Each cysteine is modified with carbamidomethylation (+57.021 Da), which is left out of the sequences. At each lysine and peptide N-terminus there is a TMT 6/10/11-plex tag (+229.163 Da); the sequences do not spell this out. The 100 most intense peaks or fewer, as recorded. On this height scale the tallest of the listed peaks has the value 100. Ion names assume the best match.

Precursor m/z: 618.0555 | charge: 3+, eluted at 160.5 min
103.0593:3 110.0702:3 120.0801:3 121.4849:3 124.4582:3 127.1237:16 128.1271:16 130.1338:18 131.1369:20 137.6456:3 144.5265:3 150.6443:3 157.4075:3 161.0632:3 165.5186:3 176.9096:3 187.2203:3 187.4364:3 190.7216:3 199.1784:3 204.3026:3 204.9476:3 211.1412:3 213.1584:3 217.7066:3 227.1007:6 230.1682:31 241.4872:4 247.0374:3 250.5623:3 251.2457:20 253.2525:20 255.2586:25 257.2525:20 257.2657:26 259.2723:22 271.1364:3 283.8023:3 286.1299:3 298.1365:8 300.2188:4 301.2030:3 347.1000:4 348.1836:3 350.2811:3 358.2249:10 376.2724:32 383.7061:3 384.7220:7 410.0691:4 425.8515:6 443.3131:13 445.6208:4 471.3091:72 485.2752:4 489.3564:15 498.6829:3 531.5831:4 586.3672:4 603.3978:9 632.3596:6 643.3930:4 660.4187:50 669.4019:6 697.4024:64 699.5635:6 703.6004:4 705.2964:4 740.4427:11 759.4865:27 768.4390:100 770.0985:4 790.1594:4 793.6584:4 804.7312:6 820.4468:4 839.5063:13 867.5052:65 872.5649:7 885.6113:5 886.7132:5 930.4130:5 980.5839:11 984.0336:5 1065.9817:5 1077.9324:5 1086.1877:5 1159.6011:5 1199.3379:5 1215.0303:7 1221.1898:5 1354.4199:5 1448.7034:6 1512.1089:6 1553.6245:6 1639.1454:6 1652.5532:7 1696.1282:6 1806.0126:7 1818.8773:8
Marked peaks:
| m/z | ion |
|---|---|
| 768.4390 | b6 |
| 471.3091 | b3 |
| 867.5052 | b7 |
| 697.4024 | b5 |
| 660.4187 | y4 |
| 376.2724 | y1 |
| 230.1682 | whole tag |
| 759.4865 | y5 |
| 131.1369 | reporter ion |
| 130.1338 | reporter ion |
| 128.1271 | reporter ion |
| 127.1237 | reporter ion |
| 489.3564 | y2 |
| 839.5063 | a7 |
| 443.3131 | a3 |
| 740.4427 | a6 |
| 980.5839 | b8 |
| 358.2249 | b2 |
| 603.3978 | y3 |
| 298.1365 | PEA internal |
| 872.5649 | y6 |
| 227.1007 | PE internal |
| 586.3672 | y3-NH3 |
| 643.3930 | y4-NH3 |
| 213.1584 | VI internal |
| 271.1364 | VGN internal |
| 301.2030 | b1 |
| 211.1412 | IP internal |
First choice: AGIPEAVIIVGNIK (high, 99%)
Modified residues: only the fixed ones
Formula: C80[13C]8H152N18[15N]2O22
Monoisotopic mass: 1851.1599 Da
Mass error: -8.2 ppm
Matched intensity: 60%
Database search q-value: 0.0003
From protein: Carboxypeptidase D (MGAL_10B083876, A0A8B6FJR5)
Precursor neutral mass: 1851.145 Da
Order not shown by the fragments: P4-E5

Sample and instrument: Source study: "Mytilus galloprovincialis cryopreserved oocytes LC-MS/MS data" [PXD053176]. The biological material was derived from Mytilus galloprovincialis. Sample conditions: material: oocytes; multiplexed conditions: seawater control, DMSO 1.5 M, ethylene glycol 1.5 M, each cryoprotectant with flash freezing or monitored slow freezing; fraction: 7. Protease: trypsin. The experiment used LTQ Orbitrap Elite as its mass spectrometer.